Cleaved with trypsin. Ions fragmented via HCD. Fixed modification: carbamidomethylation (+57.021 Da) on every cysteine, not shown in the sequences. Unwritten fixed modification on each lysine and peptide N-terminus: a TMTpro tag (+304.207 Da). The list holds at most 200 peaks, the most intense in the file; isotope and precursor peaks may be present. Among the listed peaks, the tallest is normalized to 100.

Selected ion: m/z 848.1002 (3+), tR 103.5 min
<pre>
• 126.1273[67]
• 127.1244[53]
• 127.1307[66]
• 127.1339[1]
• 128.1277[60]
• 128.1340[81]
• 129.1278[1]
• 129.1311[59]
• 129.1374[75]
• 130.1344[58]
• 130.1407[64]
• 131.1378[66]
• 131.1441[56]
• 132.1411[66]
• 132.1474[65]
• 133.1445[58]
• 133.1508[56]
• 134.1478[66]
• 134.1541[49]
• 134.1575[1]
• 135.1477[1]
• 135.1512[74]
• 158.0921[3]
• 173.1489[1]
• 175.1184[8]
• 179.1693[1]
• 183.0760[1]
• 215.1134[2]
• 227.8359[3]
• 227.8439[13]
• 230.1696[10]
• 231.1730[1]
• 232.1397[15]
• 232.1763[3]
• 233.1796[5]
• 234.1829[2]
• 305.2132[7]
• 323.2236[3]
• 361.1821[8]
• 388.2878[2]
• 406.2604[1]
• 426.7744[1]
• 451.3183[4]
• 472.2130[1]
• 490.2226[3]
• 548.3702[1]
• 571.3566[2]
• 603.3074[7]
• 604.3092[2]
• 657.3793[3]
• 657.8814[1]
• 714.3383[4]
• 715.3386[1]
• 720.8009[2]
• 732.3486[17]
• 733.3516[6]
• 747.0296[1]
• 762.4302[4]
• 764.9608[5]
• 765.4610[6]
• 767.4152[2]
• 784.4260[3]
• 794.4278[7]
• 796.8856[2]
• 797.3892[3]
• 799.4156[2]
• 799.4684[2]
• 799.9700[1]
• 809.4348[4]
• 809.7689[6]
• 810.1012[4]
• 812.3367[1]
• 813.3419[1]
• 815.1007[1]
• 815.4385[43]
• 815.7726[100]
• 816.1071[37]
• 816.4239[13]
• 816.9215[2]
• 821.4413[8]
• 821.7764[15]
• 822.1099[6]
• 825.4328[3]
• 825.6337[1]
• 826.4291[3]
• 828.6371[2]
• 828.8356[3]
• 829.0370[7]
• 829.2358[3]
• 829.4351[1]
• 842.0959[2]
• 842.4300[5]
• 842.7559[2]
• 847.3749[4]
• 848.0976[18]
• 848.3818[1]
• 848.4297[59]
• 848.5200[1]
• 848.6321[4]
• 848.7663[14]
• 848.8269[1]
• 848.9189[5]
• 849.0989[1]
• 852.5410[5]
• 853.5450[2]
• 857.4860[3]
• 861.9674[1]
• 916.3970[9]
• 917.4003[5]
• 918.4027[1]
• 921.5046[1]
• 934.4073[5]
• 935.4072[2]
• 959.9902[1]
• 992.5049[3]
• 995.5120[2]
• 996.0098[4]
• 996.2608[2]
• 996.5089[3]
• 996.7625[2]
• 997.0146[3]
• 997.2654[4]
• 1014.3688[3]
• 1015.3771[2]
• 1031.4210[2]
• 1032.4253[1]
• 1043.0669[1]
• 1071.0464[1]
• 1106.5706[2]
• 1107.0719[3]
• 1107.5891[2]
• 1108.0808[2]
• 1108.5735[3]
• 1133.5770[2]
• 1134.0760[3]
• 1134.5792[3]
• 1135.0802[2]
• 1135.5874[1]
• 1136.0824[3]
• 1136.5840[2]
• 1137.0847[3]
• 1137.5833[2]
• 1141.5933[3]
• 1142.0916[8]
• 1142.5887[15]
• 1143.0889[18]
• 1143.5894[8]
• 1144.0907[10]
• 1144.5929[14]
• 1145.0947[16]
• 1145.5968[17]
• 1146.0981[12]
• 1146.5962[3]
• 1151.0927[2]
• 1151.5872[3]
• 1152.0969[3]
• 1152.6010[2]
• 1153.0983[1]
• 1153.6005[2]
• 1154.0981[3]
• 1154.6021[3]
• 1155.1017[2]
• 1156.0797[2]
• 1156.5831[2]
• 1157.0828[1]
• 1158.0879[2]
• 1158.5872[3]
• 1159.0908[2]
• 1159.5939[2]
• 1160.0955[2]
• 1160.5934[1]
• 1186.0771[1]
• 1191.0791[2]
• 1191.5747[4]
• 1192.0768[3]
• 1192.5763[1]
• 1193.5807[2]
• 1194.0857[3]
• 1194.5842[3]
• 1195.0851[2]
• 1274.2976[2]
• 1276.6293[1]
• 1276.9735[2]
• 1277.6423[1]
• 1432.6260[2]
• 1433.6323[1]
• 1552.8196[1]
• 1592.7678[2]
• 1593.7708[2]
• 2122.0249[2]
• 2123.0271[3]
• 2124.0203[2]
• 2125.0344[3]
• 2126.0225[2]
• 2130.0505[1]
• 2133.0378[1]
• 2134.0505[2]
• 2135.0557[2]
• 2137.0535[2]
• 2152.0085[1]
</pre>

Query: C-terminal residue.
Arginine (R)

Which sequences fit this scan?
KDKEDS[Phospho]DELEEGR (0.99)

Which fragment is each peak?
126.1273 = reporter ion; 127.1244 = reporter ion; 127.1307 = reporter ion; 127.1339 = reporter ion; 128.1277 = reporter ion; 128.1340 = reporter ion; 129.1278 = reporter ion; 129.1311 = reporter ion; 129.1374 = reporter ion; 130.1344 = reporter ion; 130.1407 = reporter ion; 131.1378 = reporter ion; 131.1441 = reporter ion; 132.1411 = reporter ion; 132.1474 = reporter ion; 133.1445 = reporter ion; 133.1508 = reporter ion; 134.1478 = reporter ion; 134.1541 = reporter ion; 134.1575 = reporter ion; 135.1477 = reporter ion; 135.1512 = reporter ion; 158.0921 = y1-NH3; 175.1184 = y1; 215.1134 = y2-NH3; 232.1397 = y2; 305.2132 = intact tag; 361.1821 = y3; 426.7744 = b2²⁺; 472.2130 = y4-H2O; 490.2226 = y4; 603.3074 = y5; 604.3092 = y5 iso1; 714.3383 = y6-H2O; 715.3386 = y6-H2O iso1; 732.3486 = y6; 733.3516 = y6 iso1; 764.9608 = b5²⁺; 765.4610 = b5²⁺ iso1; 796.8856 = y11-H3PO4²⁺; 797.3892 = y11-H3PO4²⁺ iso1; 799.4684 = b6-H3PO4²⁺; 799.9700 = b6-H3PO4²⁺ iso1; 815.4385 = p-H3PO4³⁺; 815.7726 = p-H3PO4³⁺ iso1; 816.1071 = p-H3PO4³⁺ iso2; 842.0959 = p-H2O³⁺; 842.4300 = p-NH3³⁺; 848.0976 = p³⁺; 852.5410 = b2; 853.5450 = b2 iso1; 916.3970 = y8-H3PO4; 917.4003 = y8-H3PO4 iso1; 918.4027 = y8-H3PO4 iso2; 921.5046 = b8-H3PO4²⁺; 1014.3688 = y8; 1015.3771 = y8 iso1; 1031.4210 = y9-H3PO4; 1032.4253 = y9-H3PO4 iso1; 1156.0797 = b11²⁺; 1156.5831 = b11²⁺ iso1; 1157.0828 = b11²⁺ iso2; 1592.7678 = y11-H3PO4; 1593.7708 = y11-H3PO4 iso1

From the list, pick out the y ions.
y1, y2, y3, y4, y5, y6 and y8.

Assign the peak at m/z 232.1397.
m/z 232.1397 is due to y2, that is, the last 2 residues (GR), charge 1+.

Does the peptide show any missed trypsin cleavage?
The number of missed sites is 2: after K1 and K3.

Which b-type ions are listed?
b2, b5 and b11.